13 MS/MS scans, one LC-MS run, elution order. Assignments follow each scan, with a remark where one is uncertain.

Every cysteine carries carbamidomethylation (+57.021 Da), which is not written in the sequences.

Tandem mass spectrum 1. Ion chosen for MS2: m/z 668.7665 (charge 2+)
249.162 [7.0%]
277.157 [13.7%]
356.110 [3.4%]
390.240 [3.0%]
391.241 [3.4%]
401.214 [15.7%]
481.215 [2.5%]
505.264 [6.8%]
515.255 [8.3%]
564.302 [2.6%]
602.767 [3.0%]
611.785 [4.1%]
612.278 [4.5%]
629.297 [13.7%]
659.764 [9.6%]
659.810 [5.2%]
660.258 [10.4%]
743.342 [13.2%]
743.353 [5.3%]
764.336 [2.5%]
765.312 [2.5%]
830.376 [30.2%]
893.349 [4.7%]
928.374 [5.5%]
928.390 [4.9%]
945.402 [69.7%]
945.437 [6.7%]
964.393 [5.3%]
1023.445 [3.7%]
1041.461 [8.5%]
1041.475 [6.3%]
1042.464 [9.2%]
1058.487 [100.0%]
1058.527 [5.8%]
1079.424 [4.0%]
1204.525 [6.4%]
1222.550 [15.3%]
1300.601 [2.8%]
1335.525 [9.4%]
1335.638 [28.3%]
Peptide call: QEDAEY[+79.9663]QAFR
Confidence in the match: 90%
Assignments: {"b(3)-NH3": 356.110, "precursor-H2O++": 659.764, "precursor-NH3++": 660.258, "y(6)": 893.349, "y(7)": 964.393, "y(8)": 1079.424}

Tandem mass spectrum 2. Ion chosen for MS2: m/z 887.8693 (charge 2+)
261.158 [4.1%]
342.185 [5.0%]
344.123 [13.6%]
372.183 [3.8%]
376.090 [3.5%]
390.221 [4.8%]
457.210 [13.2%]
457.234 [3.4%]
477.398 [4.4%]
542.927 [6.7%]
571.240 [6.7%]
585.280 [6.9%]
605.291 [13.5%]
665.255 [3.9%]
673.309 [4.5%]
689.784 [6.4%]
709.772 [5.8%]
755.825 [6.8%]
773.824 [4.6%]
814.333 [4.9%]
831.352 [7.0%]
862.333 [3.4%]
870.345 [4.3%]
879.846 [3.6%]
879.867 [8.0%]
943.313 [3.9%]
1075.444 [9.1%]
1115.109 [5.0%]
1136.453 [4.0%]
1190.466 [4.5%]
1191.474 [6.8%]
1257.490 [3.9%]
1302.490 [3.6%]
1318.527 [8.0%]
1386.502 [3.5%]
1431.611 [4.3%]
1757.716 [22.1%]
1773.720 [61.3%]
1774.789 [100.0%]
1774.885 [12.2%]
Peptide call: NNDLQDNY[+79.9663]LSEQNK
Confidence in the match: 99%
Assignments: {"y(2)": 261.158, "b(3)": 344.123, "y(3)-NH3": 372.183, "b(4)": 457.210, "y(5)": 605.291, "y(12)++": 773.824, "b(7)": 814.333, "y(8)": 1075.444, "y(9)": 1190.466, "b(10)": 1257.490, "y(10)": 1318.527, "b(11)": 1386.502, "y(11)": 1431.611}

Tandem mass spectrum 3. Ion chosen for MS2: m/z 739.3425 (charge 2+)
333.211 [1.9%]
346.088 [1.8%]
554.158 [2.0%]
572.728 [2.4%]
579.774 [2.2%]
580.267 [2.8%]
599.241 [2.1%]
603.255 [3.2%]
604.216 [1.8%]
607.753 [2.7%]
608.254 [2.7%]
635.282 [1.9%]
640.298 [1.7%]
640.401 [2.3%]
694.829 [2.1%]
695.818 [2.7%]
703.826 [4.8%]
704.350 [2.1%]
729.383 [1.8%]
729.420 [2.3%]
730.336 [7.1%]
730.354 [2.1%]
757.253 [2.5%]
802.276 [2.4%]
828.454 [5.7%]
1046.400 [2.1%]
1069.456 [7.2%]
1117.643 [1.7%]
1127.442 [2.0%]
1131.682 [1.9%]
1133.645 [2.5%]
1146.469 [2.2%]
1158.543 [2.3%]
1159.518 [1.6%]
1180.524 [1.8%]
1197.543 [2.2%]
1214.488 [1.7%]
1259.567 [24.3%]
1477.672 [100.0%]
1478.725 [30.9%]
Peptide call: AFTY[+79.9663]STSHAVSVK
Confidence in the match: 90%
Runners-up: AFTYS[+79.9663]TSHAVSVK (confidence 5%)
The peaks do not settle the modification site.
Assignments under the best match: {"y(3)": 333.211, "y(10)++": 579.774, "b(11)-H2O++": 607.753, "b(11)-H2O++ M+1": 608.254, "y(12)-H2O++": 694.829, "y(12)++": 703.826, "precursor-H2O++": 730.336, "y(8)": 828.454, "b(9)": 1046.400, "b(10)-H2O": 1127.442, "b(11)-H2O": 1214.488, "y(11)": 1259.567, "precursor": 1477.672}

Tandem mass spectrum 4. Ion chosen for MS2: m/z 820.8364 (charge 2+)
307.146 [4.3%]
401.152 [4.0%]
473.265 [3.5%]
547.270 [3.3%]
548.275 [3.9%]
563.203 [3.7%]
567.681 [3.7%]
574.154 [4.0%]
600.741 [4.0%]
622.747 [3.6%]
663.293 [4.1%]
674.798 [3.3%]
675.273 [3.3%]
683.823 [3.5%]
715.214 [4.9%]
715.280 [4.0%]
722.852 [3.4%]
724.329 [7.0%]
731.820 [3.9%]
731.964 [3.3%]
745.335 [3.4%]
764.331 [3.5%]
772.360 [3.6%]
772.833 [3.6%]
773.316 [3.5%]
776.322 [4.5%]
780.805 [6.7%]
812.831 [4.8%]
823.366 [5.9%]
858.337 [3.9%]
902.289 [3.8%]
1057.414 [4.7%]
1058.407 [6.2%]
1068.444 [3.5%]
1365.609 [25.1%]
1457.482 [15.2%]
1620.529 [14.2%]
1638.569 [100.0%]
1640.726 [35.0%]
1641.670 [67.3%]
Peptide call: CDPY[+79.9663]VLEHGDEVK
Confidence in the match: 90%
Assignments: {"y(5)": 547.270, "y(11)-NH3++": 674.798, "b(5)": 715.214, "y(12)-H2O++": 731.820, "y(11)": 1365.609}

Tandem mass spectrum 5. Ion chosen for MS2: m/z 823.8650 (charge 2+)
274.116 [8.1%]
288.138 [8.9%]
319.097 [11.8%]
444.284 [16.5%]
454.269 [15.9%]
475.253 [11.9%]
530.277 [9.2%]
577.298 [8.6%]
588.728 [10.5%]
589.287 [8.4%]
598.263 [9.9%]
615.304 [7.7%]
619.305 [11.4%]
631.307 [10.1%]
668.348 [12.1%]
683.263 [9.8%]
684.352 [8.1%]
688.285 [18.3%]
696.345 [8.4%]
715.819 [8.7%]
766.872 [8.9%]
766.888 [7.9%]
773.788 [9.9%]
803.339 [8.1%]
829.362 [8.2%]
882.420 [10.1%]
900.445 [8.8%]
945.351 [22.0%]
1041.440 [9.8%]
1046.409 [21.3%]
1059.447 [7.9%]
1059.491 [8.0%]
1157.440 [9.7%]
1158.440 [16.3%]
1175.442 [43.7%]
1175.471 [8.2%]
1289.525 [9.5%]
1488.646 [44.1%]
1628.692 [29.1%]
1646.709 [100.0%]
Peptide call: ASLSLETSESS[+79.9663]QEAK
Confidence in the match: 45%
Runners-up: ASLSLETSES[+79.9663]SQEAK (confidence 45%); ASLSLETS[+79.9663]ESSQEAK (confidence 5%)
The peaks do not settle the modification site.
Assignments under the best match: {"b(5)-H2O": 454.269, "y(4)": 475.253, "y(6)-H3PO4": 631.307, "b(7)-H2O": 684.352, "y(12)++": 688.285, "b(9)-H2O": 900.445, "y(8)": 945.351, "y(9)": 1046.409, "y(10)-H2O": 1157.440, "y(10)-NH3": 1158.440, "y(10)": 1175.442, "y(13)": 1488.646, "precursor": 1646.709}

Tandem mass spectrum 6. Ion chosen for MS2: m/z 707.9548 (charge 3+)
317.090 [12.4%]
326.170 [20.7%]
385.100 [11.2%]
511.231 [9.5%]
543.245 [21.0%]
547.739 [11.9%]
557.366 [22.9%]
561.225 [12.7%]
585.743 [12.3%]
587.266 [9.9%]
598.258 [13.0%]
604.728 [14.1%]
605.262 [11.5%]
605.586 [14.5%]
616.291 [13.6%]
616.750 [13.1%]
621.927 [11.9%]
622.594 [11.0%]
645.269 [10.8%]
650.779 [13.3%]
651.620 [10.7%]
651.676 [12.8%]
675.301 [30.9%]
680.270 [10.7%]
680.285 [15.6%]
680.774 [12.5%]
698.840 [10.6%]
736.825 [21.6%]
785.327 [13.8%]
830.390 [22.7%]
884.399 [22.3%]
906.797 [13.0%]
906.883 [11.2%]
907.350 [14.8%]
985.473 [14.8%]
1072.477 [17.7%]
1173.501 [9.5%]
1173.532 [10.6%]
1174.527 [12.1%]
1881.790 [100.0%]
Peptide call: AAS[+79.9663]PQDLAGGY[+79.9663]TSSLACHR
Confidence in the match: 75%
Runners-up: AAS[+79.9663]PQDLAGGYT[+79.9663]SSLACHR (confidence 10%)
The peaks do not settle the modification site.
Assignments under the best match: {"y(4)": 543.245, "precursor-H3PO4+++": 675.301, "y(12)++": 680.285, "y(13)++": 736.825, "y(14)-H2O++": 785.327, "y(7)": 830.390, "y(16)++": 906.883, "y(17)-H3PO4": 1881.790}

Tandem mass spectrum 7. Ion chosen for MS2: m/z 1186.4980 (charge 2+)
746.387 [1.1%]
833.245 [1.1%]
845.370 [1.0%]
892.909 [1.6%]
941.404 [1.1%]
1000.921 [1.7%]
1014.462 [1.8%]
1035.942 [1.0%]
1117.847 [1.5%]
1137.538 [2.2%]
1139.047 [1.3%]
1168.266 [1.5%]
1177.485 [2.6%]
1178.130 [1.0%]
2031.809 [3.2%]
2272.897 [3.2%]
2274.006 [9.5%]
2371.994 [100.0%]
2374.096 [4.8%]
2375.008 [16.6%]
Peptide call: TPAAPAS[+79.9663]PAAVPSEGSGGS[+79.9663]TTGWR
Confidence in the match: 15%
Runners-up: TPAAPAS[+79.9663]PAAVPSEGS[+79.9663]GGSTTGWR (confidence 10%); TPAAPAS[+79.9663]PAAVPSEGSGGSTT[+79.9663]GWR (confidence 5%); TPAAPAS[+79.9663]PAAVPSEGSGGST[+79.9663]TGWR (confidence 5%)
The peaks do not settle the modification site.
Assignments under the best match: {"b(9)-H3PO4": 746.387, "b(11)": 1014.462, "precursor-H2O++": 1177.485, "y(20)": 2031.809, "precursor": 2371.994}

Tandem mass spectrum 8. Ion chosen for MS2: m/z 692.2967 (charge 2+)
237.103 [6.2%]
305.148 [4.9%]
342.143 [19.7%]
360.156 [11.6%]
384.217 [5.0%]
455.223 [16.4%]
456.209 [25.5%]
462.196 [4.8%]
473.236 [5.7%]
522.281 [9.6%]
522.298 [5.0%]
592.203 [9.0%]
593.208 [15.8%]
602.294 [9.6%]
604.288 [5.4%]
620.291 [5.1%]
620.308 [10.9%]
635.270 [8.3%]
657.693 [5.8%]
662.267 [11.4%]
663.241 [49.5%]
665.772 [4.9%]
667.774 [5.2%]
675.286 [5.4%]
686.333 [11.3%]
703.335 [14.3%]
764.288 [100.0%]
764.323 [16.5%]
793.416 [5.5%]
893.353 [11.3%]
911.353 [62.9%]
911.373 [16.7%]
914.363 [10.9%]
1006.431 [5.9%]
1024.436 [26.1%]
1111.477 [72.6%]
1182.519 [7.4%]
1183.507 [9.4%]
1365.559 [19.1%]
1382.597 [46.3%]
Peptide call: NSASLFTASDY[+79.9663]K
Confidence in the match: 99%
Assignments: {"b(4)-H2O": 342.143, "b(4)": 360.156, "b(5)-H2O": 455.223, "b(5)-NH3": 456.209, "b(5)": 473.236, "y(4)": 592.203, "b(6)-H2O": 602.294, "b(6)": 620.308, "y(11)++": 635.270, "y(5)": 663.241, "b(7)-H2O": 703.335, "y(6)": 764.288, "y(7)-H2O": 893.353, "y(7)": 911.353, "y(8)-H2O": 1006.431, "y(8)": 1024.436, "y(9)": 1111.477, "y(10)": 1182.519}

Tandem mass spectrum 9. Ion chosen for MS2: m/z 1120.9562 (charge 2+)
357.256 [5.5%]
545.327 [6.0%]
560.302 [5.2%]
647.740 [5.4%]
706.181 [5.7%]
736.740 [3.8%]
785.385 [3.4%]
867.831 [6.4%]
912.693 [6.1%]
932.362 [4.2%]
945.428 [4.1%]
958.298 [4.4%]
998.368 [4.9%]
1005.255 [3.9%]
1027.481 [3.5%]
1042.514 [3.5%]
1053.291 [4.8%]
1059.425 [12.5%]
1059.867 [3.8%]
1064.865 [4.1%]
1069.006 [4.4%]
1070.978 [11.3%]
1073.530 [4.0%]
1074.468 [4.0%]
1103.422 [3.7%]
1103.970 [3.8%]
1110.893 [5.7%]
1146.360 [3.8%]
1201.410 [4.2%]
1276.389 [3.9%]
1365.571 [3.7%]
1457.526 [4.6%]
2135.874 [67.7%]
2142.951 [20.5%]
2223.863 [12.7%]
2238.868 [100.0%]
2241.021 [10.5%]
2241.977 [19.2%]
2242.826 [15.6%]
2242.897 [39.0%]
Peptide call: SGNWESS[+79.9663]EGWGAQPEGAGAQR
Confidence in the match: 25%
Runners-up: SGNWES[+79.9663]SEGWGAQPEGAGAQR (confidence 20%); S[+79.9663]GNWESSEGWGAQPEGAGAQR (confidence 15%); CEECGKAFNQS[+79.9663]SHLTQHK (confidence 10%)
Assignments under the best match: {"y(8)": 785.385, "y(20)-H2O": 2135.874}

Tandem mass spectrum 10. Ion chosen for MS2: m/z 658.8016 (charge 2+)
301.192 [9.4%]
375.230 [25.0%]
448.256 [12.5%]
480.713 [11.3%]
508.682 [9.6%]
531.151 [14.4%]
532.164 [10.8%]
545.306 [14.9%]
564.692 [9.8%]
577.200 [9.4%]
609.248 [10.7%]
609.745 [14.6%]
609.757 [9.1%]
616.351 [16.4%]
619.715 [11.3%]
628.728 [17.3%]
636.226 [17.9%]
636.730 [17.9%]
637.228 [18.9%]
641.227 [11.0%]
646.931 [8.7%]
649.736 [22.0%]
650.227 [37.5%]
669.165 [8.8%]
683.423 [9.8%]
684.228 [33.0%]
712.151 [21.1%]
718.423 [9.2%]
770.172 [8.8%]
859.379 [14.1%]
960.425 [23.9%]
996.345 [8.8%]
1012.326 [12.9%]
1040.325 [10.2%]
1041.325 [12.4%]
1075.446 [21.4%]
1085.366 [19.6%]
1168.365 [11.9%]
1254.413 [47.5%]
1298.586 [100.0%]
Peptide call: QLDTY[+79.9663]APFPGK
Confidence in the match: 99%
Assignments: {"y(3)": 301.192, "y(4)": 448.256, "y(8)++": 480.713, "internal DTY[+79.9663]A": 531.151, "y(5)": 545.306, "y(6)": 616.351, "b(5)-NH3": 684.228, "y(7)": 859.379, "y(8)": 960.425, "y(9)": 1075.446}

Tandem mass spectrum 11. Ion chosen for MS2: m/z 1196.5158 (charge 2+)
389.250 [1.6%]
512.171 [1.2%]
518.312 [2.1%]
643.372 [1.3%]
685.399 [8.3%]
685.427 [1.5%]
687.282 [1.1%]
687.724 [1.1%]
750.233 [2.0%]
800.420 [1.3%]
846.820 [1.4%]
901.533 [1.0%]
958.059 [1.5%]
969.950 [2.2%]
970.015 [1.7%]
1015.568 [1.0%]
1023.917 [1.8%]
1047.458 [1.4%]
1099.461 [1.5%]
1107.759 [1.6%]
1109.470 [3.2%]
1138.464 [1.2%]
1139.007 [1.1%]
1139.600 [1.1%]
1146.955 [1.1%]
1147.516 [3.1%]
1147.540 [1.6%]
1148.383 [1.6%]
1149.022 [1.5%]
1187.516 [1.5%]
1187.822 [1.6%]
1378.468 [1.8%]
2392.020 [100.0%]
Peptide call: SSSLGSY[+79.9663]DDEQEDLTPAQLTR
Confidence in the match: 20%
Runners-up: SSS[+79.9663]LGSYDDEQEDLTPAQLTR (confidence 15%); S[+79.9663]SSLGSYDDEQEDLTPAQLTR (confidence 10%); SS[+79.9663]SLGSYDDEQEDLTPAQLTR (confidence 5%)
The peaks do not settle the modification site.
Assignments under the best match: {"y(3)": 389.250, "y(6)": 685.399, "y(19)++": 1109.470, "precursor-H3PO4++": 1147.516, "precursor-H2O++": 1187.516, "b(12)": 1378.468, "precursor": 2392.020}

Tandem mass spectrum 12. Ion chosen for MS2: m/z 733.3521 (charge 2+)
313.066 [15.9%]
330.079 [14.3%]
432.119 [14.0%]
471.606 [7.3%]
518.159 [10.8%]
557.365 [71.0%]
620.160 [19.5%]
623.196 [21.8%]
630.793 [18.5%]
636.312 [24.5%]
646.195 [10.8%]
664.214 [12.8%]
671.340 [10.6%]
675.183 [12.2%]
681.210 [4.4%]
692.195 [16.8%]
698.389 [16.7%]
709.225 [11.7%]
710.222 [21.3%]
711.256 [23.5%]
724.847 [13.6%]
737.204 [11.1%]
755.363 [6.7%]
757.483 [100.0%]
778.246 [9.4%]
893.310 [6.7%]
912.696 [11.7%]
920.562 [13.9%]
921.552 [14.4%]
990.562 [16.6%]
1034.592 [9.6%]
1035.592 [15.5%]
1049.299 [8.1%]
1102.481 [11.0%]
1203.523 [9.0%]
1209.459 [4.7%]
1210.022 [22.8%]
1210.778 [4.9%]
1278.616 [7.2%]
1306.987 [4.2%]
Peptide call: STY[+79.9663]NYSLPITVK
Confidence in the match: 80%
Runners-up: S[+79.9663]TYNYSLPITVK (confidence 5%)
The peaks do not settle the modification site.
Assignments under the best match: {"b(3)": 432.119, "y(5)": 557.365, "y(10)-NH3++": 630.793, "b(5)-NH3": 692.195, "b(5)": 709.225, "precursor-NH3++": 724.847, "y(7)": 757.483, "b(6)-H2O": 778.246, "y(9)": 1034.592}

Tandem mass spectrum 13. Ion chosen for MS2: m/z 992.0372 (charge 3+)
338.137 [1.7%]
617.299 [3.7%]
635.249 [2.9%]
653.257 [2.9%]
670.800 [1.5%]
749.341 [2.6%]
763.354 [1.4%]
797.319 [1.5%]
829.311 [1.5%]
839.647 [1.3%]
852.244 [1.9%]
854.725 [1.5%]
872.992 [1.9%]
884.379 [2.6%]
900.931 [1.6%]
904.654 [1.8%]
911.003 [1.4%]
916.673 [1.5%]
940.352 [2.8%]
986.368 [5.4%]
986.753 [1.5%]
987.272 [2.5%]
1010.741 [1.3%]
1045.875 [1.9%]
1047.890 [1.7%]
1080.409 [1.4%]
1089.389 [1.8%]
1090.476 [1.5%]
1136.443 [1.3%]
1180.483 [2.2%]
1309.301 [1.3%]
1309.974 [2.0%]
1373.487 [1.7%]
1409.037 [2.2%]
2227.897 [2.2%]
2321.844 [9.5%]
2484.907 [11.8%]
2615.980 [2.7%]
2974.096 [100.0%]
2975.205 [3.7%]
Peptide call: SAAEMYGSSFDLDY[+79.9663]DFQRDY[+79.9663]YDR
Confidence in the match: 20%
Runners-up: SAAEMYGSSFDLDY[+79.9663]DFQRDYY[+79.9663]DR (confidence 20%); SAAEMYGSSFDLDYDFQRDY[+79.9663]Y[+79.9663]DR (confidence 15%)
The peaks do not settle the modification site.
Assignments under the best match: {"b(6)-H2O": 635.249, "b(6)": 653.257, "b(8)": 797.319, "precursor-NH3+++": 986.368, "y(14)++": 1045.875, "y(15)-H2O++": 1080.409, "y(15)++": 1089.389, "y(17)": 2321.844, "y(18)": 2484.907, "y(19)": 2615.980, "precursor": 2974.096}

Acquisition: Taxonomy: Homo sapiens. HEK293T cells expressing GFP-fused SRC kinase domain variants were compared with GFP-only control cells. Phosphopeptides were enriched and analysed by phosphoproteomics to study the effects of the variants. Conditions of this sample: strain: HEK293T; material: cell lysate; extract: TiO2 phosphopeptide enrichment. Cleaved with trypsin.